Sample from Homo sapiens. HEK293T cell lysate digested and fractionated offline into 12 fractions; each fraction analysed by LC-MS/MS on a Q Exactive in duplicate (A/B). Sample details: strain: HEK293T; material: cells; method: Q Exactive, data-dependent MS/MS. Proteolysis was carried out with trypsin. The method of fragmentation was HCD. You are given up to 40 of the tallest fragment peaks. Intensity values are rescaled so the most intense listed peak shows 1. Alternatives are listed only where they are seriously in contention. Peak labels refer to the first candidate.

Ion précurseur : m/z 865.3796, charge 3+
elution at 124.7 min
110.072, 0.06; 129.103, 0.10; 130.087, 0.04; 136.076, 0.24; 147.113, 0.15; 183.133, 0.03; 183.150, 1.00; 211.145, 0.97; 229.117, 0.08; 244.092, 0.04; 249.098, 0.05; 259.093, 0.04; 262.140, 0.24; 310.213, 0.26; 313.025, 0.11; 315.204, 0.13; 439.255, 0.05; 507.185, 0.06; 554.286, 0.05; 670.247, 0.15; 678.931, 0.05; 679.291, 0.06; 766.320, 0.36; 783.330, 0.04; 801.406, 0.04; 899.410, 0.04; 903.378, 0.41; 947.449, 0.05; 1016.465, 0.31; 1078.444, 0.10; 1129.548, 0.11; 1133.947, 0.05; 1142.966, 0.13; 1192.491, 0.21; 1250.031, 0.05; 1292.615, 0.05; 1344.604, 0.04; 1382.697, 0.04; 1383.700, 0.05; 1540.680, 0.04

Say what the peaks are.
{"immonium H": 110.07, "y1-18": 129.10, "y1-17": 130.09, "immonium Y": 136.08, "y1": 147.11, "a2": 183.15, "b2": 211.15, "int. VE": 229.12, "int. NE": 244.09, "int. EE": 259.09, "y2": 262.14, "b3": 310.21, "b4": 439.26, "b5": 554.29, "y6": 679.29, "y7": 766.32, "y8": 903.38, "y9": 1016.47, "y18^2": 1078.44, "y10": 1129.55, "y19-18^2": 1133.95, "y19^2": 1142.97, "y20^2": 1192.49, "y11": 1292.62}

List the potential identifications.
PLVEDNEEESC(cam)YILHSSSNEDK (99%)

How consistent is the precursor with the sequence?
The calculated value is m/z 865.3781, and the resulting error is +1.7 ppm.

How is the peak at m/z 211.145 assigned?
The peak at m/z 211.145 is b2: the first 2 residues (PL), charge 1+.